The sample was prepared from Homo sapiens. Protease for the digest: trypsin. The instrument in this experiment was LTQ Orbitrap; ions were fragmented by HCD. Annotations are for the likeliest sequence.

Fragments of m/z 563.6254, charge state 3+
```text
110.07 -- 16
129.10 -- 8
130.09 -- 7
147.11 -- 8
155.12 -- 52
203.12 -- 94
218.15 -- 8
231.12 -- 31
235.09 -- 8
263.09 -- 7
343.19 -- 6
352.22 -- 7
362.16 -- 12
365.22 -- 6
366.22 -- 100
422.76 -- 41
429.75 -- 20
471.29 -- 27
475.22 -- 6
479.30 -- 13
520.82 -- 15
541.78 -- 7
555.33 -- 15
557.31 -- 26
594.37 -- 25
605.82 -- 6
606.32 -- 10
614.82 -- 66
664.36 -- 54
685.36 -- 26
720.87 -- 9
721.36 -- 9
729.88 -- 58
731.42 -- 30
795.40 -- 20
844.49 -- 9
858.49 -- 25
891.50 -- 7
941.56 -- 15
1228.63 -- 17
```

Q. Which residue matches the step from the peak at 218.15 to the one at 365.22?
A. It works out to 147.07, which fits phenylalanine (F) (residue mass 147.07).

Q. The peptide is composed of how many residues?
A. 15 amino acid residues.

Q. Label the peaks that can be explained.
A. 147.11 y1 +K | 218.15 y2 +A | 365.22 y3 +F | 941.56 y8 | 471.29 y8(2+) | 557.31 y10(2+) +GD | 1228.63 y11 +N[+0.9840] | 614.82 y11(2+) | 664.36 y12(2+) +V | 729.88 y13(2+) +M | 795.40 y14(2+) +M | 231.12 b2 +VM | 362.16 b3 +M | 129.10 y1-18 | 130.09 y1-17 | 605.82 y11-18(2+) | 606.32 y11-17(2+) | 720.87 y13-18(2+) | 721.36 y13-17(2+) | 203.12 a2 | 235.09 int MM-28 | 263.09 int MM | 110.07 immonium H

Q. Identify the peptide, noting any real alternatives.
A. VMMVN[+0.9840]GDHRIGIFAK (very high, 99%)

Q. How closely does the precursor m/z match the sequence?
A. Against the calculated m/z of 563.6252, the error is +0.3 ppm.

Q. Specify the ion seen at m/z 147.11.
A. The ion y1 gives the peak at m/z 147.11; it corresponds to the last residue (K), charge 1+.

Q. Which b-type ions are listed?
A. b2 and b3.

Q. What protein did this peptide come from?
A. Histone-lysine N-methyltransferase EZH2 (EZH2, Q15910), residues 699 to 713.